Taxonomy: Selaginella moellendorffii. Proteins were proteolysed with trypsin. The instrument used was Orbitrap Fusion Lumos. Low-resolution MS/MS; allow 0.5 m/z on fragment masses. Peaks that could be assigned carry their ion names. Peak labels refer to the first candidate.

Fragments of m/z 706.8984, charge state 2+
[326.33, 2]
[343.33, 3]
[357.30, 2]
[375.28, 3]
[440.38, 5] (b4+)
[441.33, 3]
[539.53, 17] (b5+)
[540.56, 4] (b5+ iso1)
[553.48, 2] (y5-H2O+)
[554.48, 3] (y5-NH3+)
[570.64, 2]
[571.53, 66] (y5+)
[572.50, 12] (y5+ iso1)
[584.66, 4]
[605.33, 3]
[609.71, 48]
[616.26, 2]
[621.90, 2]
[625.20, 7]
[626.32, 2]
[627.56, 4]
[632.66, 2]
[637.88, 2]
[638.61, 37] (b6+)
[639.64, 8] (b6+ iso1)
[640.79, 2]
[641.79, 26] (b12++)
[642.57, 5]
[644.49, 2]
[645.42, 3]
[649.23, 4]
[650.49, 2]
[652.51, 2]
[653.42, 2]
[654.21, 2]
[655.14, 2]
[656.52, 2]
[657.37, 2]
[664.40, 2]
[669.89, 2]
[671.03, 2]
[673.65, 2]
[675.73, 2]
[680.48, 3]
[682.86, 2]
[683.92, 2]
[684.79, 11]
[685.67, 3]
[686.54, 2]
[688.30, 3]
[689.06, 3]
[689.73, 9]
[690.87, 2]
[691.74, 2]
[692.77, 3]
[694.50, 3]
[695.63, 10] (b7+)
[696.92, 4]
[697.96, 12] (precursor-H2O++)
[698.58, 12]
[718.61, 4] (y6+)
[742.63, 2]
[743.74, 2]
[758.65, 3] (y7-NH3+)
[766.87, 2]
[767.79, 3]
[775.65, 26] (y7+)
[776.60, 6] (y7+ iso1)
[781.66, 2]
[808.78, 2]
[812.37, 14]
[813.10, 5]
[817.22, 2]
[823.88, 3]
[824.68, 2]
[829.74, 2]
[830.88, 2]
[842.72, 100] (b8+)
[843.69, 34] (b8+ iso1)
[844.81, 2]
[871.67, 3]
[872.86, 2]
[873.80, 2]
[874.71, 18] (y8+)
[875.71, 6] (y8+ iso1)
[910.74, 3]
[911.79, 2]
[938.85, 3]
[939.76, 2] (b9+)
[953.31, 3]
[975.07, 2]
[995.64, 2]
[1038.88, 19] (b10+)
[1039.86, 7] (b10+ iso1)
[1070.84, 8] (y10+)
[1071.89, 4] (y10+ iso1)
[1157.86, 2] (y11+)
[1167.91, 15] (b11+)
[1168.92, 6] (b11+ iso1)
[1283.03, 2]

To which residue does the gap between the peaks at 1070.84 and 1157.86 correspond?
The gap equals 87.02 and corresponds to serine (S), which has a residue mass of 87.03.

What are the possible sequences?
RVSPVVGFPVENL (confidence 0.99)

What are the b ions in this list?
b4, b5, b6, b7, b8, b9, b10, b11 and b12.

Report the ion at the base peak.
Ion b8+ is the peak at m/z 842.72: the first 8 residues (RVSPVVGF), charge 1+.

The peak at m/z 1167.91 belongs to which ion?
Ion b11+ is the peak at m/z 1167.91: the first 11 residues (RVSPVVGFPVE), charge 1+.

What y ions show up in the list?
y5, y6, y7, y8, y10 and y11.